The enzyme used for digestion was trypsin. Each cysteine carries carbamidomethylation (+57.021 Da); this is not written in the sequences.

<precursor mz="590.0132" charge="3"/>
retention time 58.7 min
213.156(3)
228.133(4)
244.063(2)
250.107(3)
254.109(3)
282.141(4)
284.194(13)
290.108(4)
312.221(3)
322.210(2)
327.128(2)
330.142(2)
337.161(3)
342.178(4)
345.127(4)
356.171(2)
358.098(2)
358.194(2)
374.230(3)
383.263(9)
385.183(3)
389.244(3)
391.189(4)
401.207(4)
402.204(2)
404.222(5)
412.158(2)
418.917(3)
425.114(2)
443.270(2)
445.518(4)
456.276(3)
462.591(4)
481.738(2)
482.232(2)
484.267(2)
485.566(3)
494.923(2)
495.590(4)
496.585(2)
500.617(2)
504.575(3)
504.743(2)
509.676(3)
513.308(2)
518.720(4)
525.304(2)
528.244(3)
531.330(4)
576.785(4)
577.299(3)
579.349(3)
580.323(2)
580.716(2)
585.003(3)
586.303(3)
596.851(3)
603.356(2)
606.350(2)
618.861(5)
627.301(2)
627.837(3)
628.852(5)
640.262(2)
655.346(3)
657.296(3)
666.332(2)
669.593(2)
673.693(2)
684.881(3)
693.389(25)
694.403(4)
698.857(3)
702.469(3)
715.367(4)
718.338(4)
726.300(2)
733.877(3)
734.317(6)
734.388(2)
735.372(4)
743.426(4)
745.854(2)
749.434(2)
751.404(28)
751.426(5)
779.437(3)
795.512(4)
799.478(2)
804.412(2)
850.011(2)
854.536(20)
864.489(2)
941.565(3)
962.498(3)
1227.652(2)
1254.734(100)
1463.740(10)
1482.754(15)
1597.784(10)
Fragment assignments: 284.194 -> b3+, 383.263 -> b4+, 513.308 -> y4-H2O+, 531.330 -> y4+, 579.349 -> y10++, 618.861 -> y11-H2O++, 684.881 -> y12-NH3++, 693.389 -> y12++, 694.403 -> b7-H2O+, 799.478 -> y14++, 854.536 -> y7+, 1254.734 -> y11+
Putative peptide: AVIVMPTTTPLIKVER
Confidence: 0.90
Theoretical neutral mass: 1767.0328 Da | Mass error: -8.5 ppm | Intensity explained: 38% | Bond coverage: 7 of 15 | Neutral mass: 1767.018 Da | Order not fixed by the main ion series: A1-V2, P10-I12, K13-R16